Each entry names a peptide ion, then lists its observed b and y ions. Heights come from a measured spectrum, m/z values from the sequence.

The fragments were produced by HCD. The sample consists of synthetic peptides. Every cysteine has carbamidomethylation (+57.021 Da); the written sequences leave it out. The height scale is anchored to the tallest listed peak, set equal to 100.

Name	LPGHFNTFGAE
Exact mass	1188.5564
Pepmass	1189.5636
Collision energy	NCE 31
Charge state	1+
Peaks
405.22 (Intensität 73) b4
552.29 (Intensität 100) b5
666.34 (Intensität 64) b6
767.38 (Intensität 47) b7
914.45 (Intensität 41) b8
922.41 (Intensität 41) y8
979.43 (Intensität 50) y9
1042.51 (Intensität 64) b10
1076.48 (Intensität 71) y10
//

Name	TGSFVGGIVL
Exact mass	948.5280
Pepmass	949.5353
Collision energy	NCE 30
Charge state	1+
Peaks
159.08 (Intensität 10) b2
231.17 (Intensität 42) y2
246.11 (Intensität 56) b3
393.18 (Intensität 96) b4
492.25 (Intensität 100) b5
549.27 (Intensität 12) b6
557.37 (Intensität 12) y6
606.29 (Intensität 62) b7
719.37 (Intensität 96) b8
818.44 (Intensität 25) b9
//

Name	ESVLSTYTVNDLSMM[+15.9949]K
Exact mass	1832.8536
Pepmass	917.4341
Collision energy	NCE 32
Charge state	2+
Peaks
147.11 (Intensität 15) y1
217.08 (Intensität 46) b2
294.15 (Intensität 36) y2
316.15 (Intensität 100) b3
425.19 (Intensität 25) y3
429.23 (Intensität 22) b4
512.22 (Intensität 52) y4
625.30 (Intensität 30) y5
740.33 (Intensität 13) y6
854.37 (Intensität 45) y7
881.43 (Intensität 7) b8
953.44 (Intensität 27) y8
1054.49 (Intensität 61) y9
1217.55 (Intensität 40) y10
1318.60 (Intensität 37) y11
1405.63 (Intensität 51) y12
1518.72 (Intensität 15) y13
//

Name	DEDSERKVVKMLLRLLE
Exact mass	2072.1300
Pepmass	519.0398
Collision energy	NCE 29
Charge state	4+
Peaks
148.06 (Intensität 12) y1
245.08 (Intensität 16) b2
261.14 (Intensität 1) y2
360.10 (Intensität 3) b3
499.99 (Intensität 4) y12+++
508.32 (Intensität 3) y8++
530.33 (Intensität 3) y4
557.85 (Intensität 1) y9++
572.02 (Intensität 19) y14+++
593.81 (Intensität 10) b10++
605.00 (Intensität 7) b15+++
607.39 (Intensität 1) y10++
610.36 (Intensität 100) y15+++
642.70 (Intensität 18) b16+++
653.37 (Intensität 12) y16+++
659.33 (Intensität 1) b11++
756.50 (Intensität 7) y6
887.54 (Intensität 4) y7
//